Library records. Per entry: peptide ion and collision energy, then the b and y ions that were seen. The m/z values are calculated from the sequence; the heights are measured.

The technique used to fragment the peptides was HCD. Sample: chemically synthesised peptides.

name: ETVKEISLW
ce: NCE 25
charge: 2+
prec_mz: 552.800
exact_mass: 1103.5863
205.097;999 y1,
231.098;30 b2,
318.181;160 y2,
405.213;40 y3,
458.261;40 b4,
587.304;30 b5,
700.388;90 b6,
775.435;60 y6,
787.420;180 b7,
874.503;80 y7,
900.504;390 b8
$$$$

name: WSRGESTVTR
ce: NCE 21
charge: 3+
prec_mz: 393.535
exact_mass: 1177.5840
175.119;25 y1,
188.121;25 y3²⁺,
238.645;25 y4²⁺,
276.167;150 y2,
282.161;12 y5²⁺,
308.646;12 b5²⁺,
352.162;12 b6²⁺,
375.193;25 y7²⁺,
375.235;212 y3,
452.220;12 b8²⁺,
453.244;50 y8²⁺,
476.283;100 y4,
496.760;999 y9²⁺,
563.315;62 y5,
616.284;25 b5,
703.316;12 b6,
804.363;25 b7
$$$$

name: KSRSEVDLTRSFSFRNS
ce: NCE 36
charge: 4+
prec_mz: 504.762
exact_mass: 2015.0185
106.050;71 y1,
220.093;10 y2,
294.659;20 b5²⁺,
344.193;10 b6²⁺,
376.194;10 y3,
401.706;41 b7²⁺,
500.752;989 y8²⁺,
523.262;31 y4,
551.275;133 y9²⁺,
588.310;20 b5,
600.971;112 y15³⁺,
607.817;306 y10²⁺,
610.294;61 y5,
629.982;999 y16³⁺,
665.331;347 y11²⁺,
714.865;61 y12²⁺,
757.363;20 y6,
779.386;10 y13²⁺,
822.902;20 y14²⁺,
844.395;20 y7
$$$$

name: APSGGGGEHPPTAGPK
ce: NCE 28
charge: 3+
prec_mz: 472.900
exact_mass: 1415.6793
169.097;100 b2,
244.166;10 y2,
256.129;20 b3,
301.187;20 y3,
334.192;170 y7²⁺,
375.662;20 b9²⁺,
402.722;30 y8²⁺,
495.754;10 y10²⁺,
524.265;40 y11²⁺,
552.775;100 y12²⁺,
570.325;60 y6,
581.286;290 y13²⁺,
613.258;20 b8,
624.802;999 y14²⁺,
667.377;250 y7,
673.328;120 y15²⁺,
750.317;30 b9,
804.436;20 y8
$$$$

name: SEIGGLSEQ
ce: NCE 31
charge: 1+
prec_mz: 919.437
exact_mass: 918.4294
147.076;695 y1,
217.082;670 b2,
276.119;231 y2,
330.166;292 b3,
363.151;475 y3,
387.187;171 b4,
444.209;999 b5,
476.235;146 y4,
533.257;85 y5,
557.293;378 b6,
590.278;256 y6,
644.325;97 b7,
703.362;256 y7,
773.368;73 b8
$$$$

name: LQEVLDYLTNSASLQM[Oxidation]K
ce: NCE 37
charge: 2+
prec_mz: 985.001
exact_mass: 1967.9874
147.113;50 y1,
242.150;999 b2,
294.148;220 y2,
371.193;689 b3,
422.207;80 y3,
470.261;120 b4,
535.291;90 y4,
622.323;150 y5,
693.360;50 y6,
698.372;30 b6,
780.392;80 y7,
861.435;20 b7,
894.435;50 y8,
995.483;70 y9,
1108.567;40 y10,
1271.630;30 y11,
1386.657;10 y12,
1499.741;10 y13
$$$$

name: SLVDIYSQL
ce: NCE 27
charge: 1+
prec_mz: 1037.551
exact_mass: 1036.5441
201.123;260 b2,
260.160;150 y2,
300.192;150 b3,
347.193;110 y3,
415.219;999 b4,
528.303;659 b5,
623.340;50 y5,
691.366;280 b6,
738.367;20 y6,
778.398;140 b7,
837.435;10 y7,
906.457;70 b8
$$$$

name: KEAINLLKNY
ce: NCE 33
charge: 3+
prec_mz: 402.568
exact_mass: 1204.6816
182.081;999 y1,
258.145;193 b2,
296.124;322 y2,
325.697;97 y5²⁺,
329.182;516 b3,
424.219;676 y3,
442.266;612 b4,
537.303;322 y4,
556.309;419 b5,
669.393;226 b6
$$$$

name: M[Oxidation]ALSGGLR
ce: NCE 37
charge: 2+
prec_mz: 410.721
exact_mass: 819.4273
175.119;330 y1,
219.080;270 b2,
288.203;30 y2,
332.164;90 b3,
345.224;70 y3,
402.246;280 y4,
489.278;999 y5,
602.362;539 y6,
673.399;240 y7
$$$$

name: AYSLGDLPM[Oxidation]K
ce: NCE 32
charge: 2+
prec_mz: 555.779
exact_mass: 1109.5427
147.113;60 y1,
235.108;549 b2,
294.148;70 y2,
322.140;340 b3,
391.201;999 y3,
395.212;20 y7²⁺,
504.285;370 y4,
520.260;10 y9²⁺,
607.272;10 b6,
619.312;90 y5,
676.333;829 y6,
789.417;300 y7,
876.450;839 y8,
1039.513;10 y9
$$$$

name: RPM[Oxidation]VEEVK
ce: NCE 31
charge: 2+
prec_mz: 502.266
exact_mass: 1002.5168
147.113;579 y1,
246.181;400 y2,
254.161;60 b2,
315.157;30 b5²⁺,
375.224;50 y3,
379.679;50 b6²⁺,
401.197;40 b3,
500.265;100 b4,
629.308;210 b5,
758.350;999 b6,
857.419;559 b7
$$$$

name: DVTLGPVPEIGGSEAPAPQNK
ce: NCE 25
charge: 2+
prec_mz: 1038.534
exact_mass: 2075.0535
147.113;20 y1,
215.103;60 b2,
261.156;70 y2,
316.150;340 b3,
389.214;10 y3,
429.234;160 b4,
486.267;929 y4,
557.304;40 y5,
583.309;90 b6,
654.357;669 y6,
682.377;579 b7,
697.849;699 y14²⁺,
725.394;160 y7,
747.383;20 y15²⁺,
779.430;20 b8,
824.420;999 y17²⁺,
854.437;40 y8,
880.963;380 y18²⁺,
908.472;90 b9,
931.486;270 y19²⁺,
941.469;40 y9,
998.490;90 y10,
1021.556;130 b10,
1055.512;410 y11,
1078.578;40 b11,
1135.599;10 b12,
1168.596;130 y12,
1297.638;30 y13,
1351.674;20 b14,
1394.691;729 y14,
1422.711;40 b15,
1590.801;30 b17,
1647.834;10 y17
$$$$